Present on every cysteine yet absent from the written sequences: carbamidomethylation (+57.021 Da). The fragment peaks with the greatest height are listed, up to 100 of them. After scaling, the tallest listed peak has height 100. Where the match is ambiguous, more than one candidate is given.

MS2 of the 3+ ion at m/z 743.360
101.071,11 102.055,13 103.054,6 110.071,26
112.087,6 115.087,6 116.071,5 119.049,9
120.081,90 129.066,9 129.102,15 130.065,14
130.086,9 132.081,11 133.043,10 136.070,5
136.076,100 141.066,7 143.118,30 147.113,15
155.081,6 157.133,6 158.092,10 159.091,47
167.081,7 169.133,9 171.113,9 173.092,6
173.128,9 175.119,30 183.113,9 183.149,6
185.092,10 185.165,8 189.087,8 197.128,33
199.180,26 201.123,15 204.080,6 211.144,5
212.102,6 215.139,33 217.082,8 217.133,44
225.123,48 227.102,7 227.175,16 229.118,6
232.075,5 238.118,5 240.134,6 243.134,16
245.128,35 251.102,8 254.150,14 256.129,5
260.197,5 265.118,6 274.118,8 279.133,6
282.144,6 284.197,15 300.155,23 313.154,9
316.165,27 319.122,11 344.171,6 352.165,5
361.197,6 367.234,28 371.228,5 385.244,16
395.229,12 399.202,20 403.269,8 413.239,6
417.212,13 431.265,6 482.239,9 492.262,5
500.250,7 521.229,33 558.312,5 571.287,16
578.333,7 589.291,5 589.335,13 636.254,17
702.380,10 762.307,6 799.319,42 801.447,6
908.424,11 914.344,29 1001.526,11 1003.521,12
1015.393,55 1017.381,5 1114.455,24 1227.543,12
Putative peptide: ELGIPFATTAIVTDYDCWR
Chance of being right: 99%
Bond coverage: 12 of 18 | Observed mass: 2227.058 Da | Residues whose order the peaks leave open: E1-L2, P5-A10
Marked peaks: 102.055 a1 | 112.087 immonium R-NH3 | 120.081 immonium F | 133.043 immonium C(cam) | 136.076 immonium Y | 143.118 int(LG-CO) | 155.081 int(AT-H2O) | 158.092 y1-NH3 | 159.091 immonium W | 171.113 int(LG) | 173.092 int(AT) | 173.128 int(VT-CO) | 175.119 y1 | 183.113 int(VT-H2O) | 183.149 int(IP-CO) | 189.087 int(TD-CO) | 201.123 int(VT) | 211.144 int(IP) | 215.139 a2 | 217.082 int(TD) | 217.133 int(PF-CO) | 225.123 b2-H2O | 243.134 b2 | 245.128 int(PF) | 282.144 b3-H2O | 284.197 int(LGI) | 300.155 b3 | 316.165 int(PFA) | 344.171 y2-NH3 | 361.197 y2 | 385.244 a4 | 395.229 b4-H2O | 413.239 b4 | 417.212 int(PFAT) | 521.229 y3 | 636.254 y4 | 799.319 y5 | 908.424 y15^2+ | 914.344 y6 | 1001.526 b10 | 1015.393 y7 | 1114.455 y8 | 1227.543 y9

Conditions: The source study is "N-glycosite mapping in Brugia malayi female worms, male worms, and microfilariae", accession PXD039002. Species: Brugia malayi. The sample: material: microfilariae; time: microfilariae; treatment: PNGase F deglycosylation in 18O water; extract: total tryptic peptides (no enrichment). Protease used: trypsin. The instrument was Q Exactive, and the fragmentation method was HCD.